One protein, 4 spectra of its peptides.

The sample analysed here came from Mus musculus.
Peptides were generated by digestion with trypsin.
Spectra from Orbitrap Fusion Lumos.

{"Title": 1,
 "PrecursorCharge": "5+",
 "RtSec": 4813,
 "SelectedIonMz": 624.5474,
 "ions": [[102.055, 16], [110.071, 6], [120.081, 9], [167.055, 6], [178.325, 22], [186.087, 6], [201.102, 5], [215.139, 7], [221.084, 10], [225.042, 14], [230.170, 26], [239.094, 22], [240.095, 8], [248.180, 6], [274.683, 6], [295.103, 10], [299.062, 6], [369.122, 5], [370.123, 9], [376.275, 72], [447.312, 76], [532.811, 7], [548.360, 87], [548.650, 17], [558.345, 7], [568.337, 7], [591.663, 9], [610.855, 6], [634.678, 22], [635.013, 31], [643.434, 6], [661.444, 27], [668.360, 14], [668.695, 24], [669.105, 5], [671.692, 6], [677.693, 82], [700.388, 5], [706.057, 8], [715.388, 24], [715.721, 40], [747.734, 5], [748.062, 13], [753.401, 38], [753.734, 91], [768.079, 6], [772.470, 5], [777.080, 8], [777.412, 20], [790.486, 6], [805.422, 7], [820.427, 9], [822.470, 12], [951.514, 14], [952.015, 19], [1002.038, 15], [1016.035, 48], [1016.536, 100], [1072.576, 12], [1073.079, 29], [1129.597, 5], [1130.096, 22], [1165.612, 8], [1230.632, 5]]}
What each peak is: E immonium 102.06, int NA 186.09, int LT 215.14, tag ion 230.17, y3 2+ 274.68, y1 376.28, y2 447.31, y3 548.36, b10 3+ 548.65, b11 3+ 591.66, b12 3+ 634.68, b12 3+ M+1 635.01, y4-H2O 643.43, y4 661.44, b13 3+ 677.69, b14 3+ 715.39, b14 3+ M+1 715.72, b15 3+ 753.40, b15 3+ M+1 753.73, y5-H2O 772.47, b16 3+ 777.08, b16 3+ M+1 777.41, y5 790.49, b10 2+ 822.47, b12 2+ 951.51, b12 2+ M+1 952.02, b13 2+ 1016.04, b13 2+ M+1 1016.54, b14 2+ 1072.58, b14 2+ M+1 1073.08, b15 2+ 1129.60
Best match: [+229.1629]-IK[+229.1629]ELTERAEDEEEINAELTAK[+229.1629] [99%]

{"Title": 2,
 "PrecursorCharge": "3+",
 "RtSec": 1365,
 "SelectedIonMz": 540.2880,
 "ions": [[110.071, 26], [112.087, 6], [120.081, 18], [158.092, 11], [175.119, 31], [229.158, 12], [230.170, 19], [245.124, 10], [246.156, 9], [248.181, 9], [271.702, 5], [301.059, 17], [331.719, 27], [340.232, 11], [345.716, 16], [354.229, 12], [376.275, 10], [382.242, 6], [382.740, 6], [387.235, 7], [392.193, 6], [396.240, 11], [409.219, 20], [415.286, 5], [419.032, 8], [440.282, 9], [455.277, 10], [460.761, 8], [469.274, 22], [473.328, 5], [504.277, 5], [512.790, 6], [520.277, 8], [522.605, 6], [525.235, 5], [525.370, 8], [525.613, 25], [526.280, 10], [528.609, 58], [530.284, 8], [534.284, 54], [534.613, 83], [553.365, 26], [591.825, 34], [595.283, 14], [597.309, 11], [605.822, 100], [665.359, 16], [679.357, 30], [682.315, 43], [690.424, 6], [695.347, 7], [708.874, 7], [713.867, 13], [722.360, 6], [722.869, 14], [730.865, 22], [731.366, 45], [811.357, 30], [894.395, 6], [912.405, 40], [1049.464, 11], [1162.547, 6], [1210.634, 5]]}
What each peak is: H immonium 110.07, R-NH3 immonium 112.09, F immonium 120.08, y1-NH3 158.09, y1 175.12, b2 2+ 229.16, tag ion 230.17, y2-NH3 245.12, b4-NH3 2+ 345.72, b4 2+ 354.23, y3-NH3 392.19, b5-NH3 2+ 396.24, y3 409.22, b2-NH3 440.28, b6-NH3 2+ 460.76, b6 2+ 469.27, b7-NH3 2+ 504.28, b7 2+ 512.79, y9 2+ 525.24, precursor-H2O 3+ 534.28, precursor-NH3 3+ 534.61, b3-NH3 553.37, y5 595.28, b9-NH3 2+ 597.31, b9 2+ 605.82, b10 2+ 679.36, y6 682.32, b4-NH3 690.42, b11-H2O 2+ 713.87, b11 2+ 722.87, y7 811.36, y8-H2O 894.40, y8 912.41, y9 1049.46, y10 1162.55, b9 1210.63
Best match: [+229.1629]-ARLHTESGEFSR [99%]

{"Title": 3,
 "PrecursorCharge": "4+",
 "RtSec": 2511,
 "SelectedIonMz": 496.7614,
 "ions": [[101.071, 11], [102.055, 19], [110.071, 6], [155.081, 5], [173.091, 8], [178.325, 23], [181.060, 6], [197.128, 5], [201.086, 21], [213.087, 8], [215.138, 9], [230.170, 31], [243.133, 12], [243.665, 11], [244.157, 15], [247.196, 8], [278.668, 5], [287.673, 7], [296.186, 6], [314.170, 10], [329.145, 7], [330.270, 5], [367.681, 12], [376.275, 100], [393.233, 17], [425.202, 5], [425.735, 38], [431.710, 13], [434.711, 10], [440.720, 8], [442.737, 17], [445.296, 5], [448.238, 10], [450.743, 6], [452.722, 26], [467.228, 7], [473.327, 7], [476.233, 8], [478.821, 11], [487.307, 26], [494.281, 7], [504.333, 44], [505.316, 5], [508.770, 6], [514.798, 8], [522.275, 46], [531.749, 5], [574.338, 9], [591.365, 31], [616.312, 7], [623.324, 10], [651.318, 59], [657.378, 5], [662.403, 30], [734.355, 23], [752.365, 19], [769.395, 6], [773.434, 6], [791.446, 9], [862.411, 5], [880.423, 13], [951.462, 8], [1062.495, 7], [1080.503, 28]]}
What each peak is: Q immonium 101.07, E immonium 102.06, int AE-CO 173.09, int AE 201.09, int EL-CO 215.14, tag ion 230.17, int EL 243.13, y2-NH3 2+ 244.16, y3-NH3 2+ 287.67, y3 2+ 296.19, int AEL 314.17, int QAE 329.15, y1 376.28, b1 393.23, y2-NH3 487.31, a2 494.28, y2 504.33, b2 522.28, y3-NH3 574.34, y3 591.37, a3 623.32, b3 651.32, y4 662.40, b4-H2O 734.36, b4 752.37, y5-H2O 773.43, y5 791.45, b5-H2O 862.41, b5 880.42, b6 951.46, b7-H2O 1062.50, b7 1080.50
Best match: [+229.1629]-YEETQAELEASQK[+229.1629] [99%]

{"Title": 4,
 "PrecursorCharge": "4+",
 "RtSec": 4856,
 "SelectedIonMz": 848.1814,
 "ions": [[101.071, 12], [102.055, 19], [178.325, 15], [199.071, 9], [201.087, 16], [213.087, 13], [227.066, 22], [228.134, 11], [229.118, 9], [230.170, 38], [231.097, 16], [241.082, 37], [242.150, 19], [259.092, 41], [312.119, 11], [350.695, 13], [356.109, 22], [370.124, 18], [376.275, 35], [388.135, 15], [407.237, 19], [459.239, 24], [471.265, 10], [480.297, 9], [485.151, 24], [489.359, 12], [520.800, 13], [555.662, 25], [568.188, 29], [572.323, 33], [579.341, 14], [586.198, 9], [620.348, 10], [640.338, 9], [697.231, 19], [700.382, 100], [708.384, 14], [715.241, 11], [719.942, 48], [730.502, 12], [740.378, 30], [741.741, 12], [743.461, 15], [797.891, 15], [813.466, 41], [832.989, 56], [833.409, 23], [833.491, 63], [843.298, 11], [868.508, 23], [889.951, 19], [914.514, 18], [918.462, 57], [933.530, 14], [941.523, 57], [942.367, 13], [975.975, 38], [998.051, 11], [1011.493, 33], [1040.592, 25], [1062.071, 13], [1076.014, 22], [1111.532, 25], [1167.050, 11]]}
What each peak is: Q immonium 101.07, E immonium 102.06, int AE 201.09, int QV 228.13, int DL 229.12, tag ion 230.17, int EE-CO 231.10, int EE-H2O 241.08, int LQ 242.15, int EE 259.09, y1 376.28, b2 459.24, y2 489.36, b3 572.32, y8 2+ 640.34, b4 700.38, y4 730.50, y10 2+ 740.38, y11 2+ 797.89, b5 813.47, y12 2+ 833.41, y13 2+ 889.95, y14 2+ 918.46, b6 941.52, y15 2+ 975.98, y16 2+ 1011.49, b7 1040.59, y17 2+ 1076.01, y18 2+ 1111.53, y19-NH3 2+ 1167.05
Best match: [+229.1629]-NDLQLQVQAEADGLADAEERC[+45.9877]DQLIK[+229.1629] [99%]

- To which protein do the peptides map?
  Myosin-4 (Myh4, Q5SX39).